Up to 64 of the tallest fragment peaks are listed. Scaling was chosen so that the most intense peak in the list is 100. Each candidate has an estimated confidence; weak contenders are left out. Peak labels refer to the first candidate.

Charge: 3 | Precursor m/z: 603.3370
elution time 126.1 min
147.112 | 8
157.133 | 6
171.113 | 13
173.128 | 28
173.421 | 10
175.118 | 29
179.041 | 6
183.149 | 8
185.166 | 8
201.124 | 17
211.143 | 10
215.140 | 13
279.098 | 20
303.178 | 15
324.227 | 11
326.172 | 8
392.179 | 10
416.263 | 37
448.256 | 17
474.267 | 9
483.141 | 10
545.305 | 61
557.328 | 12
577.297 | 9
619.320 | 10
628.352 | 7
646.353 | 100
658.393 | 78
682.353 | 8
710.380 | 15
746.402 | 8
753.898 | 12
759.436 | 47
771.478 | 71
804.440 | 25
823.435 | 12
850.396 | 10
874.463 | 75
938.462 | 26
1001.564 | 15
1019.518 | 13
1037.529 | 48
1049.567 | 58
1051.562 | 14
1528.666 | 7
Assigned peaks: 175.118 -> y(1) | 303.178 -> y(2) | 416.263 -> y(3) | 646.353 -> y(5) | 759.436 -> y(6) | 874.463 -> y(7) | 1037.529 -> y(8) | 448.256 -> b(4) | 545.305 -> b(5) | 658.393 -> b(6) | 771.478 -> b(7) | 1049.567 -> b(9) | 1019.518 -> y(8)-H2O | 183.149 -> internal PL-CO | 211.143 -> internal PL | 215.140 -> internal LT | 279.098 -> internal YD | 324.227 -> internal PLL
Call: KTFAPLLYDLTELQR [99%]
Modifications: none
Formula: C84H134N20O24
Organism: Enterocloster citroniae
Order not shown by the fragments: K1-A4, T11-E12

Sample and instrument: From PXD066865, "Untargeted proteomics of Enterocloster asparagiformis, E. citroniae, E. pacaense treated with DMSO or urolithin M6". Conditions of this sample: material: cell lysate; treatment: vehicle (DMSO); time: 4 h. The protease used was trypsin. The spectra were recorded on Orbitrap Fusion.